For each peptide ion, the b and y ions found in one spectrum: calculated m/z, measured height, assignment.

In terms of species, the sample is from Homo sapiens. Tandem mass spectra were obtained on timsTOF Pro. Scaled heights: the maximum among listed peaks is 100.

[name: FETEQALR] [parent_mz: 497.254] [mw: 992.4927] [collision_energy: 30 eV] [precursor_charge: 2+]
277.118[6] b2
288.203[6] y2
359.240[6] y3
378.166[5] b3
487.299[27] y4
616.341[31] y5
635.267[2] b5
717.389[100] y6
846.432[19] y7
//

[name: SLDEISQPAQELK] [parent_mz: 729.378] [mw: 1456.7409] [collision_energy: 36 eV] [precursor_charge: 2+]
201.123[5] b2
260.197[5] y2
316.150[12] b3
389.239[5] y3
445.193[39] b4
517.298[11] y4
558.277[18] b5
588.335[7] y5
645.309[13] b6
685.388[100] y6
773.368[10] b7
813.446[15] y7
870.420[3] b8
900.479[82] y8
941.457[4] b9
1013.563[27] y9
1069.516[4] b10
1142.605[11] y10
1198.559[3] b11
1257.632[14] y11
1311.643[3] b12
//

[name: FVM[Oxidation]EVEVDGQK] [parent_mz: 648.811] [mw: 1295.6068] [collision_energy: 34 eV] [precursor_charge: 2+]
447.220[100] y4
622.291[46] b5
675.331[61] y6
774.399[48] y7
903.442[23] y8
1050.477[42] y9
1149.546[67] y10
//

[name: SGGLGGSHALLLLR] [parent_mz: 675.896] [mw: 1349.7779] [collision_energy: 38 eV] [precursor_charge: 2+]
202.082[21] b3
288.203[17] y2
372.188[20] b5
401.287[45] y3
429.209[24] b6
514.371[40] y4
516.241[15] b7
627.455[41] y5
653.300[10] b8
698.492[65] y6
724.337[10] b9
835.551[54] y7
837.421[18] b10
922.583[16] y8
950.505[13] b11
979.605[96] y9
1036.626[100] y10
1063.589[15] b12
1176.674[15] b13
1206.732[5] y12
//

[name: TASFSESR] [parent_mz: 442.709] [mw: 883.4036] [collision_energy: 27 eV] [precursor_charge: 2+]
260.124[25] b3
262.151[27] y2
391.194[28] y3
478.226[76] y4
625.294[33] y5
712.326[100] y6
783.363[44] y7
//

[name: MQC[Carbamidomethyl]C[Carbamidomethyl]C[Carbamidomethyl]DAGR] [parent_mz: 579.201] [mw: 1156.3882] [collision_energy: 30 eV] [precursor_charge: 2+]
418.204[74] y4
420.137[71] b3
578.235[87] y5
738.266[100] y6
898.296[60] y7
1026.355[45] y8
//

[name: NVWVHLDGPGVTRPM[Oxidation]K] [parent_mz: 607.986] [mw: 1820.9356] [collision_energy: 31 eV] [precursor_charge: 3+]
391.201[49] y3
451.250[80] y8++
479.761[64] y9++
499.266[42] b4
537.274[77] y10++
547.302[57] y4
593.816[65] y11++
636.325[42] b5
648.350[50] y5
662.346[70] y12++
711.880[54] y13++
804.440[24] y7
804.919[100] y14++
838.422[54] b15++
901.492[45] y8
921.458[30] b8
958.514[47] y9
1073.541[5] y10
1186.625[46] y11
//

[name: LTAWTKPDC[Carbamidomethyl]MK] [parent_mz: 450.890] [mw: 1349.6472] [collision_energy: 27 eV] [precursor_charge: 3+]
278.153[100] y2
440.207[53] y7++
533.246[80] y8++
553.211[62] y4
568.765[59] y9++
573.303[64] b5
650.264[68] y5
778.359[27] y6
879.406[66] y7
//

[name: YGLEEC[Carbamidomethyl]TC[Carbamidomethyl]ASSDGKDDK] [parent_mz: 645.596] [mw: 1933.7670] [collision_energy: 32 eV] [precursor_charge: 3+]
463.219[27] b4
541.725[100] y10++
562.283[17] y5
736.785[46] y13++
752.292[30] b6
764.342[44] y7
801.306[30] y14++
851.374[36] y8
857.848[53] y15++
886.359[63] y16++
922.411[11] y9
1013.370[24] b8
1082.442[8] y10
1171.439[26] b10
1183.490[41] y11
1343.520[41] y12
//

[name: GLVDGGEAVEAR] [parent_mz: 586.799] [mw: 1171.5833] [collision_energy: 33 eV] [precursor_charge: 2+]
270.181[18] b3
375.199[15] y3
385.208[2] b4
442.230[14] b5
474.267[19] y4
545.304[12] y5
674.347[9] y6
699.331[9] b8
731.368[18] y7
788.390[58] y8
903.417[100] y9
1002.485[12] y10
//

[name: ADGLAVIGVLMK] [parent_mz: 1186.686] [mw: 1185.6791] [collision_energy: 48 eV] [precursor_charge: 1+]
428.214[98] b5
527.282[80] b6
547.327[87] y5
640.366[78] b7
660.411[91] y6
697.388[73] b8
759.480[99] y7
796.456[100] b9
830.517[76] y8
909.540[66] b10
1000.622[82] y10
1040.581[98] b11
1115.649[91] y11
//